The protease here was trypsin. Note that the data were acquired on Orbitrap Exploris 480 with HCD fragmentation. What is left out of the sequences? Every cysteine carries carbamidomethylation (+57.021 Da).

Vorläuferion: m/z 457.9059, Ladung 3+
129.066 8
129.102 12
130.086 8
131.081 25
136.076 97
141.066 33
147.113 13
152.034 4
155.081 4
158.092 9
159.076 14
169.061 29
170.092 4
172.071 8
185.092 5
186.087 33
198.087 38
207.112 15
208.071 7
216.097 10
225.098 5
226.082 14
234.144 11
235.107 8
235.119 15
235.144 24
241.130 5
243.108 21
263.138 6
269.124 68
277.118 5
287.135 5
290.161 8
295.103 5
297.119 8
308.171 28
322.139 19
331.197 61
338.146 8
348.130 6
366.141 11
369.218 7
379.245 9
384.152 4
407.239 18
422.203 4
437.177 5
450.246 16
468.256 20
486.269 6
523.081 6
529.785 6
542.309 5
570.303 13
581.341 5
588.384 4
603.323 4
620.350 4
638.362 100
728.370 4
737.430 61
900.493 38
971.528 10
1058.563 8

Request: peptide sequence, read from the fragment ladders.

For the precursor at m/z 457.9059 in charge state 3+, the neutral mass is 1370.696 Da.

For the y series, read from the C-terminus and start from water plus a proton (19.018):
y1 147.113: +128.095 = K
y2 234.144: +87.031 = S
y3 331.197: +97.053 = P
y4 468.256: +137.059 = H
y5 581.341: +113.085 = L/I
y6 638.362: +57.021 = G
y7 737.430: +99.068 = V
y8 900.493: +163.063 = Y
y9 971.528: +71.035 = A
y10 1058.563: +87.035 = S
Final y -> MH+: 313.14 = a stretch that the mass alone does not identify

b series, reading in from the N-terminus, initial value a proton (1.007):
b2 186.087: +185.080 = maybe A + N, or G + Q; order not shown
b3 243.108: +57.021 = G

Across the two ladders, b 243.108 to the complement of y 1058.563: 71.04 = A

Putting the steps together: [gap 185.080]GASAYVGLHPSK. This is not a full sequence. Each L may be isoleucine.

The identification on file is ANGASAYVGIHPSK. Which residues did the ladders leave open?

185.080 Da is AN, whose residues add up to 185.080.
Whole peptide: calculated 1370.694 Da, measured 1370.696.

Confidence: near certain
Assigned peaks: 129.066: int(GA), 129.102: y1-H2O, 130.086: y1-NH3, 131.081: int(AS-CO), 136.076: Imm-Y, 141.066: int(AS-H2O), 147.113: y1, 158.092: a2, 159.076: int(AS), 169.061: b2-NH3, 172.071: int(NG), 185.092: int(PS), 186.087: b2, 198.087: int(GAS-H2O), 207.112: int(AY-CO), 216.097: int(GAS), 225.098: b3-H2O, 226.082: b3-NH3, 234.144: y2, 235.107: int(AY), 235.119: int(HP), 235.144: int(YV-CO), 243.108: b3, 263.138: int(YV), 287.135: int(GASA), 297.119: b4-NH3, 308.171: int(GIH), 322.139: int(SAY), 331.197: y3, 369.218: y7++, 384.152: b5-NH3, 407.239: int(VGIH), 450.246: y4-H2O, 468.256: y4, 486.269: y9++, 529.785: y10++, 581.341: y5, 620.350: y6-H2O, 638.362: y6, 737.430: y7, 900.493: y8, 971.528: y9, 1058.563: y10